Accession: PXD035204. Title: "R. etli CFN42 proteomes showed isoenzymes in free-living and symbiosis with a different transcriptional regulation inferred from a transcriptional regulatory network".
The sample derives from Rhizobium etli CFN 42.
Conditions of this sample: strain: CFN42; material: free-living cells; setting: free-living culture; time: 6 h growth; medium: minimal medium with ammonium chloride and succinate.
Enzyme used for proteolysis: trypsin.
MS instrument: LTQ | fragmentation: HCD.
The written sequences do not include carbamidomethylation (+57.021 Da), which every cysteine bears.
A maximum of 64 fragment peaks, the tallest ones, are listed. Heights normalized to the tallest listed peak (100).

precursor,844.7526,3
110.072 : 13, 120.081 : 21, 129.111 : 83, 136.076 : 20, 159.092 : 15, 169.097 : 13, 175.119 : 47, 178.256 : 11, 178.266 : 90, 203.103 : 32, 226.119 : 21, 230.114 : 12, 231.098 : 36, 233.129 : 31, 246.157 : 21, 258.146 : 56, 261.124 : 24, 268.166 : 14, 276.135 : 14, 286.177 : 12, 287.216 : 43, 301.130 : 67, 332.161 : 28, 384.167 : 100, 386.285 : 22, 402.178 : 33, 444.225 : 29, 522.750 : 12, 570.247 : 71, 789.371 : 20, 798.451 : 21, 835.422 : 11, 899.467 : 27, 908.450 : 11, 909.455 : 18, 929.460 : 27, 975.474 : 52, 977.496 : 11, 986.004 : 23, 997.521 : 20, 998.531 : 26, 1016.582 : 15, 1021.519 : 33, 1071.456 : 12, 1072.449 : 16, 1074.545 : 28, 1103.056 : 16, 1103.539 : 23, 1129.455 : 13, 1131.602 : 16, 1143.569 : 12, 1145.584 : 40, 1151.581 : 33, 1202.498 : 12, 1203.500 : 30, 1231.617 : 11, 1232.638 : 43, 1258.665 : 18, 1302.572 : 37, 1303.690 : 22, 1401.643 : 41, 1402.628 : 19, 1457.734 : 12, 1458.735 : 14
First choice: TEPYALGNAYGHLAVSVDEVAAER (0.90)
Molecular formula: C111H170N30O38 | Precursor error: +2.7 ppm | Intensity explained: 32% | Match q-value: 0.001
Identified fragments:
175.12,y1+
789.37,y7+
975.47,y9+
1074.55,y10+
1145.58,y11+
1258.67,y12+
929.46,y18++
986.00,y19++
1021.52,y20++
1103.06,y21++
1151.58,y22++
231.10,b2+
835.42,y16-NH3++
977.50,y19-NH3++
203.10,a2+
258.15,int(AVS)
268.17,int(VSV-H2O)
286.18,int(VSV)
332.16,int(PYA)
110.07,immonium H
136.08,immonium Y